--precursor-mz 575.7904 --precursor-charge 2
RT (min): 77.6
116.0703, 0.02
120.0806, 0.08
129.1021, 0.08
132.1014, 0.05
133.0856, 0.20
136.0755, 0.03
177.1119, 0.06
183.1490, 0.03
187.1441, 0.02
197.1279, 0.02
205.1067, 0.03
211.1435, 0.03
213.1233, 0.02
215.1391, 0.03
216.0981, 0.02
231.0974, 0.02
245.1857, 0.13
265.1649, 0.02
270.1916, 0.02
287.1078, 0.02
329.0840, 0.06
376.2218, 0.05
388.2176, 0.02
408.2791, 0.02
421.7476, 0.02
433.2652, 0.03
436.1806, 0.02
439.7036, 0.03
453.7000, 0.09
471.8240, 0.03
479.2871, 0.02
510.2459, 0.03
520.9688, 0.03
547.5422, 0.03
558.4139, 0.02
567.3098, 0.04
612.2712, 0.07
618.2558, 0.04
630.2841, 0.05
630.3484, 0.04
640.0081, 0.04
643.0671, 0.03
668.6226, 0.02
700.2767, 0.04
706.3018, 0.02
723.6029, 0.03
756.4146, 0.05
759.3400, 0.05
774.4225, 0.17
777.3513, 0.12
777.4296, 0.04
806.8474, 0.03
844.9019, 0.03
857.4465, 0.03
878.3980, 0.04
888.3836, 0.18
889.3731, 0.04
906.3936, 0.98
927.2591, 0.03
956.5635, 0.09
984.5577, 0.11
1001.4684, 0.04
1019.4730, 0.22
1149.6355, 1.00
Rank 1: EERSQFEIL
Confidence: firm, 98%
Mods: none
Calculated monoisotopic mass: 1149.5666 Da
Mass error: -0.3 ppm
Matched intensity: 43%
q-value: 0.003
Precursor neutral mass: 1149.566 Da
Annotated peaks: 132.10 y1; 245.19 y2; 630.28 b5; 777.35 b6; 906.39 b7; 453.70 b7++; 1019.47 b8; 510.25 b8++; 612.27 b5-H2O; 759.34 b6-H2O; 888.38 b7-H2O; 889.37 b7-NH3; 1001.47 b8-H2O; 231.10 a2; 878.40 a7; 216.10 internal-SQ; 120.08 F immonium

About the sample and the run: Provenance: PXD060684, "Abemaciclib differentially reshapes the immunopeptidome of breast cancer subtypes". The sample comes from Homo sapiens. Experimental condition: strain: CAMA-1; material: cell line; health: breast adenocarcinoma (HR+); treatment: abemaciclib. No protease step here; the peptides were measured undigested. Spectra from LTQ FT.